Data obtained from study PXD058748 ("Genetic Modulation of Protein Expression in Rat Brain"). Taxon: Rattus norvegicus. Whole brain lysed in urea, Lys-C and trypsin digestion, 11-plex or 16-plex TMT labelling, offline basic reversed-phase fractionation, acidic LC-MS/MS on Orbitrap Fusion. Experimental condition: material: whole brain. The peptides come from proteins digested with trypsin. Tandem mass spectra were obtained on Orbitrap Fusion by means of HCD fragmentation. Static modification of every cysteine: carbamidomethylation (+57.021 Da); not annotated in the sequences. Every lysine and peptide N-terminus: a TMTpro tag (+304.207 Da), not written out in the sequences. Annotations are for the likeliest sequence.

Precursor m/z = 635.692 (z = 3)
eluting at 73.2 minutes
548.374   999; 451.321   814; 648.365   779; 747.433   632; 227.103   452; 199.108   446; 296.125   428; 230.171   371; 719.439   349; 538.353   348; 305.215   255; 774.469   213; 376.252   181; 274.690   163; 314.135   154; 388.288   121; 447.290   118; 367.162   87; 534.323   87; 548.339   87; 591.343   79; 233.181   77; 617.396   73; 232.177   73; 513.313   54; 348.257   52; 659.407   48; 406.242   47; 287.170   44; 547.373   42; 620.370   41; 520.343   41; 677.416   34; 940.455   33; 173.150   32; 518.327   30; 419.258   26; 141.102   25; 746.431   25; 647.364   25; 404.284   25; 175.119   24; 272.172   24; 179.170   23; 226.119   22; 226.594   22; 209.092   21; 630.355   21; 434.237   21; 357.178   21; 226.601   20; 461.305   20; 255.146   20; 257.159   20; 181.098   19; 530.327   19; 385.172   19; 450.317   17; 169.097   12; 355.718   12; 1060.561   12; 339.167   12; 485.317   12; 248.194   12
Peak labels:
451.321	y1 +K
548.374	y2 +P
274.690	y2^2
677.416	y3 +E
774.469	y4 +P
376.252	b1 +A
447.290	b2 +A
534.323	b3 +S
591.343	b4 +G
648.365	b5 +G
747.433	b6 +V
1060.561	b9 +PES
659.407	y3-H2O
630.355	b5-H2O
348.257	a1
620.370	a5
719.439	a6
141.102	internal-AP-CO
169.097	internal-AP
199.108	internal-PE-CO
209.092	internal-PE-H2O
227.103	internal-PE
296.125	internal-PES-H2O
314.135	internal-PES
385.172	internal-PESA
305.215	whole tag
Putative IDs:
  AASGGVPESAPEPK (very strong)
Chemical formula: C71[13C]14H139N17[15N]4O27
Intensity explained: 76%
Source protein: Potassium/sodium hyperpolarization-activated cyclic nucleotide-gated channel 3 (Hcn3, Q9JKA8)
Location: 31-44
Taxon: Rattus norvegicus
Stretches of unproven order: P7-S9